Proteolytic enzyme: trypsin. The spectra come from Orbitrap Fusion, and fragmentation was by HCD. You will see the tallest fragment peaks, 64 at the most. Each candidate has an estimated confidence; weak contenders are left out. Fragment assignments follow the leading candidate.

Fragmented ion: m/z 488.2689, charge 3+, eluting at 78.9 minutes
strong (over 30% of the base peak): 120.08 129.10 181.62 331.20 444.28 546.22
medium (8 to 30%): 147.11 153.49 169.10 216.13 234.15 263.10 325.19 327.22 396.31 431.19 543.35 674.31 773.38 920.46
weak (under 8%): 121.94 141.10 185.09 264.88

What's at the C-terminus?
K, lysine.

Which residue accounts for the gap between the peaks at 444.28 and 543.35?
The peaks are 99.07 apart, matching valine (V) with residue mass 99.07.

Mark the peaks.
[(331.20, "y3"), (129.10, "y1-18"), (120.08, "imm F"), (444.28, "y4"), (546.22, "internal PAFDD"), (543.35, "y5"), (431.19, "internal PAFD"), (234.15, "y2"), (169.10, "internal PA"), (773.38, "b7"), (147.11, "y1"), (920.46, "b8"), (263.10, "internal FD"), (216.13, "y2-18"), (141.10, "internal PA-28"), (185.09, "internal PS")]

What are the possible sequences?
VKPAFDDFVLPSK
Confidence: near certain

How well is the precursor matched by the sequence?
Error -1.3 ppm vs. calculated m/z 488.2695.

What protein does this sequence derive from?
Uridine/cytidine kinase UKL1, chloroplastic (UKL1, Q9FKS0), residues 223 to 235; it is shared, with other genes numbering 2.

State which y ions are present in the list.
y1, y2, y3, y4 and y5.